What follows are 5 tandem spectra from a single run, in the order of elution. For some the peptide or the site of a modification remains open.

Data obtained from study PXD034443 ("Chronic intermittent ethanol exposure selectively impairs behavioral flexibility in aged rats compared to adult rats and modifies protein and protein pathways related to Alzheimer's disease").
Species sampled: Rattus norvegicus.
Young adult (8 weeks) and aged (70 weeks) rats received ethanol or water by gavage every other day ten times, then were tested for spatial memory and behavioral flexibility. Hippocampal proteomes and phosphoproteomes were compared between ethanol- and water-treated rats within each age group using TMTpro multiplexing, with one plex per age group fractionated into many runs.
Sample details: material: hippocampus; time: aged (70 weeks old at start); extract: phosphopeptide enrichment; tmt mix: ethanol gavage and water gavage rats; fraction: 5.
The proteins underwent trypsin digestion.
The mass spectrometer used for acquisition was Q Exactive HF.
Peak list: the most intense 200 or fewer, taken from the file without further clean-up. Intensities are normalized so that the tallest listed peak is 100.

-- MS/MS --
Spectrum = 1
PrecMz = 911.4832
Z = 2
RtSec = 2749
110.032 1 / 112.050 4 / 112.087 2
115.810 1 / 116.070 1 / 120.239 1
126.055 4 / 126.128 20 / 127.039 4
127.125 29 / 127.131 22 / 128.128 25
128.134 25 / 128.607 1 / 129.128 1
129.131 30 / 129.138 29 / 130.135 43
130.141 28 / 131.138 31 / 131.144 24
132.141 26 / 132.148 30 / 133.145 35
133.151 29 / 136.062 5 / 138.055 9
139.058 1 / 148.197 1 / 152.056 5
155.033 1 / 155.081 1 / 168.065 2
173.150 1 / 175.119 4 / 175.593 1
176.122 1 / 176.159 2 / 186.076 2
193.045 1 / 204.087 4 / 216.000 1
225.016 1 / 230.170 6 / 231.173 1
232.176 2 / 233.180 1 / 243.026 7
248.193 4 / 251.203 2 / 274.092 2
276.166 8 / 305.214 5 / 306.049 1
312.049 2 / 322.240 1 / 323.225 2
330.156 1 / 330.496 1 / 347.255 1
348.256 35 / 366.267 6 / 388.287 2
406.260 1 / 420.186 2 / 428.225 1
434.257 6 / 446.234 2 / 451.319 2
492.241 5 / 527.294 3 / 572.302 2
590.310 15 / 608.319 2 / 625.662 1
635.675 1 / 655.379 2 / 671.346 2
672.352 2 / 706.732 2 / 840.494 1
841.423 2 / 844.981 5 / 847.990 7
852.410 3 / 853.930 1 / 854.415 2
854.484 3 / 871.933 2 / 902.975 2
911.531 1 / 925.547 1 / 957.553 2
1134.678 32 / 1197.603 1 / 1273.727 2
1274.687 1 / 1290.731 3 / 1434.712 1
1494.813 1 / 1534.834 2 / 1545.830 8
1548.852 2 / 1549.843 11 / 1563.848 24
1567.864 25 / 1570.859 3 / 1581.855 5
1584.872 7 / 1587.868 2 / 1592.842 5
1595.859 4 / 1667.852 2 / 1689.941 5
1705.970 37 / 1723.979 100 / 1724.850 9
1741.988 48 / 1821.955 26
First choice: (+304.21)-ESS(+79.97)PLK(+304.21)SETR
Est. probability: 0.70
Lower-ranked matches: (+304.21)-ES(+79.97)SPLK(+304.21)SETR (prob. 0.20)
Measured neutral mass: 1820.952 Da
Ions assigned, taking the likeliest candidate:
tag reporter: 130.14
tag reporter: 133.15
y7+: 1134.68
tag reporter: 131.14
tag reporter: 132.15
tag reporter: 129.13
tag reporter: 127.13
tag reporter: 133.15
tag reporter: 129.14
tag reporter: 130.14
precursor+: 1821.96
tag reporter: 132.14
tag reporter: 128.13
tag reporter: 128.13
tag reporter: 131.14
tag reporter: 127.13
tag reporter: 126.13
b3-H3PO4+: 590.31
y2+: 276.17
b1+: 434.26
y4+: 492.24
intact tag: 305.21
y1+: 175.12
y9-H3PO4+: 1290.73
Imm-R-NH3: 112.09
precursor-NH3++: 902.98
a1+: 406.26
y1+ M+1: 176.12
tag reporter: 129.13

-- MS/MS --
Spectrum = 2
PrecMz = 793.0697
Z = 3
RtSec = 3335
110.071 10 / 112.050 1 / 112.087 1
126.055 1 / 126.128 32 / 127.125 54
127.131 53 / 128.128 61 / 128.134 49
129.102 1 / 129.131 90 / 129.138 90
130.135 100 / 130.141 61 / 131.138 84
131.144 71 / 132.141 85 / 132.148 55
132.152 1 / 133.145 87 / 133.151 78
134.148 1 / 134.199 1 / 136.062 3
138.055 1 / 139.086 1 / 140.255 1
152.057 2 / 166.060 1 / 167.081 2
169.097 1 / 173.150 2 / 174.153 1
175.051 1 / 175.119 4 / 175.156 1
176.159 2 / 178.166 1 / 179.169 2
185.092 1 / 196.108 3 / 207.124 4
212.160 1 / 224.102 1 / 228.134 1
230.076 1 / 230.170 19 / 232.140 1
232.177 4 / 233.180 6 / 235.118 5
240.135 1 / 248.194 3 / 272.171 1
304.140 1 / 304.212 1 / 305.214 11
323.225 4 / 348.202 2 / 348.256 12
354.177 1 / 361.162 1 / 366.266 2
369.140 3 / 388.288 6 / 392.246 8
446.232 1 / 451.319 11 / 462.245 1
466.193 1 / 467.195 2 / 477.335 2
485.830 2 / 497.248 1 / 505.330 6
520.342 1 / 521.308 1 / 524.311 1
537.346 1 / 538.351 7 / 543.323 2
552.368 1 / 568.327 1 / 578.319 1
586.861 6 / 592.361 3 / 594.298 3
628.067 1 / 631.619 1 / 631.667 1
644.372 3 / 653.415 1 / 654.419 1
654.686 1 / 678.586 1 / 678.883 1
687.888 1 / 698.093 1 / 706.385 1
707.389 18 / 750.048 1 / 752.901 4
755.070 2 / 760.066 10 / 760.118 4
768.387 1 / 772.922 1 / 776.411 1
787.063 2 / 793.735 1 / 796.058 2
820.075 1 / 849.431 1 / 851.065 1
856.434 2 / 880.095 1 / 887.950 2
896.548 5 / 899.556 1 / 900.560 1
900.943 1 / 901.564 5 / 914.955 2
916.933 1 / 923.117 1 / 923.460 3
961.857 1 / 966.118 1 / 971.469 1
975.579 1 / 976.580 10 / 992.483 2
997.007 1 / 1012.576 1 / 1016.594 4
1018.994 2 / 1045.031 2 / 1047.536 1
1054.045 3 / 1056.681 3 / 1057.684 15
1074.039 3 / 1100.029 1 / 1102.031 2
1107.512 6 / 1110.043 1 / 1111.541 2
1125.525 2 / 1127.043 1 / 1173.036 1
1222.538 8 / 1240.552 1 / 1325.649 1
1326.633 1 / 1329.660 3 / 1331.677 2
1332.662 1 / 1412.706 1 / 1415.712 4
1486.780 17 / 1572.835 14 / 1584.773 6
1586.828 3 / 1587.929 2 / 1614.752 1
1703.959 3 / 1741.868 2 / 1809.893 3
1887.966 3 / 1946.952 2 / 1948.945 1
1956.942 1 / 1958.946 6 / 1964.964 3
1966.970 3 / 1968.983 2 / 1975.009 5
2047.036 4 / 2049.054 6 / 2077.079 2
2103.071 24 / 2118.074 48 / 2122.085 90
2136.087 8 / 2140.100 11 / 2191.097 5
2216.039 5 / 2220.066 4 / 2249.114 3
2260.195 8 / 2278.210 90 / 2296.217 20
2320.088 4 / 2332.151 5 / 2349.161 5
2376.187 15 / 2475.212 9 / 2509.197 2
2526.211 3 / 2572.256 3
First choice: (+304.21)-SLSDSES(+79.97)DDSK(+304.21)SK(+304.21)
Est. probability: 0.90
Lower-ranked matches: (+304.21)-SLSDS(+79.97)ESDDSK(+304.21)SK(+304.21) (prob. 0.10)
Measured neutral mass: 2376.187 Da
Ions assigned, taking the likeliest candidate:
tag reporter: 130.14
tag reporter: 129.14
tag reporter: 129.13
tag reporter: 133.15
tag reporter: 132.14
tag reporter: 131.14
tag reporter: 133.15
tag reporter: 131.14
tag reporter: 128.13
tag reporter: 130.14
tag reporter: 132.15
tag reporter: 127.13
tag reporter: 127.13
tag reporter: 128.13
tag reporter: 126.13
b4+: 707.39
y4+: 1057.68
y9-H3PO4+: 1572.84
y1+: 451.32
intact tag: 305.21
b1+: 392.25
b9-H3PO4+: 1222.54
y2+: 538.35
b2+: 505.33
y5++: 586.86
b8-H3PO4+: 1107.51
b6+: 923.46
y6++: 644.37
y12-H3PO4+: 1887.97
b3+: 592.36
b11-H3PO4+: 1741.87
b7-H3PO4+: 992.48
y11-H3PO4++: 887.95
y3++: 485.83
precursor-H2O+++: 787.06
a2+: 477.34
b12-H3PO4++: 914.96
tag reporter: 132.15
y7-H3PO4++: 678.88
y2-H2O+: 520.34
b5-H2O+: 776.41
tag reporter: 134.15

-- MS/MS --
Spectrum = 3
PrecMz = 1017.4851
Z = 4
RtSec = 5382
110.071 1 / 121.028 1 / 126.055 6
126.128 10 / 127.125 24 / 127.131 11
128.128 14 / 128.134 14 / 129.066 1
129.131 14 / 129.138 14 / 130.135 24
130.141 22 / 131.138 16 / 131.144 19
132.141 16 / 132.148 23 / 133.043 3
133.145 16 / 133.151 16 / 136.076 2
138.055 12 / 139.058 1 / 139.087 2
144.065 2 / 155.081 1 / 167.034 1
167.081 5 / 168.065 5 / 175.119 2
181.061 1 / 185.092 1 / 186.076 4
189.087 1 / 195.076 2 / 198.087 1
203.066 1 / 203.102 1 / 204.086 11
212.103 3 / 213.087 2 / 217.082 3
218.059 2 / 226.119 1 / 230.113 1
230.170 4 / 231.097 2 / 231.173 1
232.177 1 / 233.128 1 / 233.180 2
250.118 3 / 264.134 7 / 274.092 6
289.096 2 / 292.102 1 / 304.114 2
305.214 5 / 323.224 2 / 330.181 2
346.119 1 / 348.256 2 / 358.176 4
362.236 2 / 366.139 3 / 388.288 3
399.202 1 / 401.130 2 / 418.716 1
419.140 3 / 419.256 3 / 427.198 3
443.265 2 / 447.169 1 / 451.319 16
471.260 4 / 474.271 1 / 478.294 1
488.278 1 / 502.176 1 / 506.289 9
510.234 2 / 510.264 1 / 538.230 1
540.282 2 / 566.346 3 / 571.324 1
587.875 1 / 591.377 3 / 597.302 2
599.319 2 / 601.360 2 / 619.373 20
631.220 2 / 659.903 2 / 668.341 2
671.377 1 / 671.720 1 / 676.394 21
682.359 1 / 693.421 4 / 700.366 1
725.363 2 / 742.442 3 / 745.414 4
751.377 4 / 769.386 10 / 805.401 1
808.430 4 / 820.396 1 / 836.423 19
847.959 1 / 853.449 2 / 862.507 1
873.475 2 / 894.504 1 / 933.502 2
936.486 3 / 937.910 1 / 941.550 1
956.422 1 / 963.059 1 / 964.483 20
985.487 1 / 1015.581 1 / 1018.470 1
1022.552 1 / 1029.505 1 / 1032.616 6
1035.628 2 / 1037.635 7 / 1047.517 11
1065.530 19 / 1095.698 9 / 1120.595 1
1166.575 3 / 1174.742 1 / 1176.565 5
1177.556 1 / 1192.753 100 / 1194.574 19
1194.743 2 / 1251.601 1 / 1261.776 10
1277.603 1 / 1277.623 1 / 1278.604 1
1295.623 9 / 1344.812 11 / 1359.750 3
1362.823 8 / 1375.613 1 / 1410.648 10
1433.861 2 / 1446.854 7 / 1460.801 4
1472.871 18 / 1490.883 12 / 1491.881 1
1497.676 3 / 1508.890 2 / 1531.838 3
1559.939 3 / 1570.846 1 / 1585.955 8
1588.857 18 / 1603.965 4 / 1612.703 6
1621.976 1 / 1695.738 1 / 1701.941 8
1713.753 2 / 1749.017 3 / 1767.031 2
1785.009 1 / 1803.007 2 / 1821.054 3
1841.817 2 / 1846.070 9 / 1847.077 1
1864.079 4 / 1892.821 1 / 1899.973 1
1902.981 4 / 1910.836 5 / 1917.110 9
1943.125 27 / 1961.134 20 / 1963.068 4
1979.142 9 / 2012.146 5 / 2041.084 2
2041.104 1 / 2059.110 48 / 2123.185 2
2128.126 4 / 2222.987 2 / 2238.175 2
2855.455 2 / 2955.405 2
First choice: (+304.21)-GGSLGC(+57.02)QTETDSDTQS(+79.97)PPYLGATS(+79.97)PPK(+304.21)DK(+304.21)
Est. probability: 0.98
Lower-ranked matches: none found
Measured neutral mass: 4065.911 Da
Ions assigned:
y5+: 1192.75
y13+: 2059.11
tag reporter: 130.14
tag reporter: 127.13
tag reporter: 132.15
tag reporter: 130.14
b5+: 676.39
y13-H3PO4+: 1961.13
b4+: 619.37
b7+: 964.48
b6+: 836.42
b8+: 1065.53
b9+: 1194.57
tag reporter: 131.14
y9+: 1588.86
tag reporter: 131.14
tag reporter: 133.15
tag reporter: 132.14
y1+: 451.32
tag reporter: 133.15
tag reporter: 129.14
tag reporter: 128.13
tag reporter: 128.13
tag reporter: 129.13
y9-H3PO4+: 1490.88
b8-H2O+: 1047.52
tag reporter: 127.13
b11+: 1410.65
tag reporter: 126.13
y6-H3PO4+: 1261.78
b3+: 506.29
b10+: 1295.62
y4+: 1095.70
y10+: 1701.94
y7-H3PO4+: 1362.82
b13+: 1612.70
b9-H2O+: 1176.57
intact tag: 305.21
b16-H3PO4+: 1910.84
a6+: 808.43
y14-H3PO4+: 2128.13
y7+: 1460.80
int. PPYL: 471.26
y10-H3PO4+: 1603.97
int. PPY: 358.18
y12-H3PO4+: 1864.08
a4+: 591.38
int. PPK(+304.21)D: 742.44
b12+: 1497.68
a7+: 936.49
y6+: 1359.75
Imm-C(cam): 133.04
b2+: 419.26
int. TDSD: 419.14
y2+: 566.35
int. QT-H2O: 212.10
y8+: 1531.84
a9+: 1166.58
int. TD: 217.08
int. TE-H2O: 213.09
int. TE: 231.10
Imm-Y: 136.08
b14+: 1713.75
int. PPYLGA: 599.32
y8-H3PO4+: 1433.86
b1+: 362.24
y13-H2O+: 2041.08
int. GC(+57.02): 218.06
b4-H2O+: 601.36
int. TDS: 304.11
int. C(+57.02)Q: 289.10
y11-H3PO4+: 1767.03
b15+: 1841.82
int. DS: 203.07
b14-H2O+: 1695.74
int. QT: 230.11
y9-H2O+: 1570.85
int. TETD: 447.17
y6-H2O++: 671.38
b10-H2O+: 1277.60
y5-H2O+: 1174.74
int. GC(+57.02)Q: 346.12
int. TE-CO: 203.10
a3+: 478.29
b3-H2O+: 488.28
y5-H2O++: 587.88
int. TD-CO: 189.09
y9-H3PO4+ M+1: 1491.88
int. GA: 129.07
b10-H2O+ M+1: 1278.60

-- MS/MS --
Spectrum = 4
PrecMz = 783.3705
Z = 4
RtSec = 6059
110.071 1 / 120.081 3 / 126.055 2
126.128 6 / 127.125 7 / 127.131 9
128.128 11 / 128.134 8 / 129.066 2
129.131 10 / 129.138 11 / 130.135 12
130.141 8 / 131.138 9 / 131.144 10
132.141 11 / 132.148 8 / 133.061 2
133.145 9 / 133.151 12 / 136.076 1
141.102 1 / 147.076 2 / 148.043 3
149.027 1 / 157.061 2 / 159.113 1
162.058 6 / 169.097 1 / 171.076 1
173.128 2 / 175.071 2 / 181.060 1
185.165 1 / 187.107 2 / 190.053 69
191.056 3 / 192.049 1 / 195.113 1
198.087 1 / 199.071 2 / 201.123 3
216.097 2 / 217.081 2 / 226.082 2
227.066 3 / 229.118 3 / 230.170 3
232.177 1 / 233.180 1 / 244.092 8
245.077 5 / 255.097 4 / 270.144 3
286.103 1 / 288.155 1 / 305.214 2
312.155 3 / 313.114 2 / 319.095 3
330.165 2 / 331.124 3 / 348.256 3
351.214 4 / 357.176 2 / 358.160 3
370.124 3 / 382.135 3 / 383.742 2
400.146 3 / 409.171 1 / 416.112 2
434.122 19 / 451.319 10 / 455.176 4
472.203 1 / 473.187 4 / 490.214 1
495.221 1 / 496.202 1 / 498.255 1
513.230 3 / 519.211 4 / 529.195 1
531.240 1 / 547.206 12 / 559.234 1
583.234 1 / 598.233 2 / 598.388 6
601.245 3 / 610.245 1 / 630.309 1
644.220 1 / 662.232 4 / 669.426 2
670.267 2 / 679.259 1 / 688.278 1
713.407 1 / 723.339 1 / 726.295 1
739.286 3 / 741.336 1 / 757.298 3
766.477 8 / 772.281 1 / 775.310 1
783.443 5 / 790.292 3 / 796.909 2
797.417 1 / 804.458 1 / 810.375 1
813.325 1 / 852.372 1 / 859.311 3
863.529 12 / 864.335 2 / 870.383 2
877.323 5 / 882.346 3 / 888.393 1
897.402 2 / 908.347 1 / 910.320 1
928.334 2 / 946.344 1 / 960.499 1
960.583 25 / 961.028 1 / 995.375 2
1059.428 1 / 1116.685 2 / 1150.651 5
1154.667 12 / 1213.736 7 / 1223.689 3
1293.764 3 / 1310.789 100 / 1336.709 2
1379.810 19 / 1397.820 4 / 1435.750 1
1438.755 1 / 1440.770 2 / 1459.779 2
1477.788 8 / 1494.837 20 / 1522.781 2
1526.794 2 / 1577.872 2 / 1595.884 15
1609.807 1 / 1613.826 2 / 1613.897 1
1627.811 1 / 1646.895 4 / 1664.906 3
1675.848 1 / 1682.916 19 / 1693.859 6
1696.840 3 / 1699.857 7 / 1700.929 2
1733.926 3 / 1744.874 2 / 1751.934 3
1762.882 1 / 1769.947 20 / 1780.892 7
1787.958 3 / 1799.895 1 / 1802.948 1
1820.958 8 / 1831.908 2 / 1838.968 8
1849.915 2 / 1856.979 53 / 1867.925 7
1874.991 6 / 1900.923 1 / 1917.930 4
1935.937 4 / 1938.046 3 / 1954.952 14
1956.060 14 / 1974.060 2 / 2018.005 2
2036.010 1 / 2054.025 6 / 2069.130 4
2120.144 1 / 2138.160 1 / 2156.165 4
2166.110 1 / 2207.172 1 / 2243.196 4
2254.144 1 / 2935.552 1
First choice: (+42.01)-M(+15.99)EDIDQSSLVSSSTDS(+79.97)PPRPPPAFK(+304.21)
Est. probability: 0.90
Lower-ranked matches: none found
Measured neutral mass: 3129.453 Da
Ions assigned:
y9+: 1310.79
b1+: 190.05
y15-H3PO4+: 1856.98
y6+: 960.58
y11-H3PO4+: 1494.84
y14-H3PO4+: 1769.95
b3+: 434.12
y13-H3PO4+: 1682.92
y10-H3PO4+: 1379.81
y12-H3PO4+: 1595.88
y16-H3PO4+: 1956.06
y15+: 1954.95
b4+: 547.21
y5+: 863.53
tag reporter: 130.14
tag reporter: 133.15
tag reporter: 128.13
tag reporter: 129.14
tag reporter: 132.14
y1+: 451.32
tag reporter: 129.13
tag reporter: 131.14
tag reporter: 131.14
tag reporter: 127.13
tag reporter: 133.15
y10+: 1477.79
int. DQ: 244.09
tag reporter: 128.13
y4+: 766.48
tag reporter: 130.14
tag reporter: 132.15
y13+: 1780.89
y14+: 1867.93
tag reporter: 127.13
y8+: 1213.74
tag reporter: 126.13
y16+: 2054.03
y12+: 1693.86
y2+: 598.39
a1+: 162.06
b7+: 877.32
int. ED: 245.08
a4+: 519.21
int. EDID: 473.19
int. PPR: 351.21
b5+: 662.23
b2-CH4SO+: 255.10
y18-H3PO4+: 2156.17
y17-H3PO4+: 2069.13
y19-H3PO4+: 2243.20
int. SL: 201.12
int. SSL-H2O: 270.14
b6+: 790.29
b1+ M+1: 191.06
Imm-F: 120.08
int. DI: 229.12
b3-CH4SO+: 370.12
int. ED-H2O: 227.07
int. EDI: 358.16
b2+: 319.10
y9-NH3+: 1293.76
b7-H2O+: 859.31
int. DQS: 331.12
y3+: 669.43
y11++: 796.91
int. IDQ: 357.18
intact tag: 305.21
int. SL-CO: 173.13
int. SS: 175.07
b5-CH4SO+: 598.23
y14-H2O+: 1849.92
int. SS-CO: 147.08
int. QS: 216.10
int. VS: 187.11
int. TD: 217.08
y7+: 1116.69
int. SS-H2O: 157.06
int. DQS-H2O: 313.11
y10-H2O+: 1459.78
b3-H2O+: 416.11
y4++: 383.74
int. TD-H2O: 199.07
b6-H2O+: 772.28
int. DIDQ: 472.20
y13-H2O+: 1762.88
int. PA: 169.10
int. SSL: 288.16
y16-H2O+: 2036.01
b4-H2O+: 529.20
b5-H2O+: 644.22
b9-H2O+: 1059.43
b8-H2O+: 946.34
y12-H2O+: 1675.85
y18+: 2254.14
int. QS-H2O: 198.09
b7-CH4SO+: 813.33
int. PP: 195.11
b6-CH4SO+: 726.30
int. VS-CO: 159.11
y11++ M+1: 797.42
int. PA-CO: 141.10

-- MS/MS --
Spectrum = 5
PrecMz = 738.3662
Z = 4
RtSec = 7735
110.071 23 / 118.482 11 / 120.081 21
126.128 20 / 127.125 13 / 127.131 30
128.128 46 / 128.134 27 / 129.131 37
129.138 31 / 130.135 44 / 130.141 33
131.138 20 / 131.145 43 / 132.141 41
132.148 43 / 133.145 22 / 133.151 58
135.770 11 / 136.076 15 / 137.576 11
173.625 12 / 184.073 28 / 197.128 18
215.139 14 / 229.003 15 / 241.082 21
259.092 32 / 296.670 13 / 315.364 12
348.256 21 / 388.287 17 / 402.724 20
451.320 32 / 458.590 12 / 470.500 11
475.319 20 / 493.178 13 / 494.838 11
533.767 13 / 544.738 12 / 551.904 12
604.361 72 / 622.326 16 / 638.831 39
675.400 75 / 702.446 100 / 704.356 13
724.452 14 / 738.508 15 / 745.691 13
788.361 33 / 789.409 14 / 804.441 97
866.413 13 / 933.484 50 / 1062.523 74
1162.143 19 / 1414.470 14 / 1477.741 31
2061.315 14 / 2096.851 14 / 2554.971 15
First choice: (+304.21)-AVEAEEELTVAYGYDHS(+79.97)PPGK(+304.21)
Est. probability: 0.98
Lower-ranked matches: none found
Measured neutral mass: 2949.436 Da
Ions assigned:
y4+: 702.45
b5+: 804.44
b4+: 675.40
b7+: 1062.52
b3+: 604.36
tag reporter: 133.15
b6+: 933.48
tag reporter: 128.13
tag reporter: 130.14
tag reporter: 132.15
tag reporter: 131.15
tag reporter: 132.14
tag reporter: 129.13
tag reporter: 130.14
y11++: 788.36
y1+: 451.32
int. EE: 259.09
y11-H3PO4+: 1477.74
tag reporter: 129.14
tag reporter: 127.13
tag reporter: 128.13
Imm-H: 110.07
tag reporter: 133.15
int. EE-H2O: 241.08
a1+: 348.26
b2+: 475.32
tag reporter: 131.14
tag reporter: 126.13
int. LT-H2O: 197.13
y9-H3PO4++: 622.33
Imm-Y: 136.08
int. LT: 215.14
tag reporter: 127.13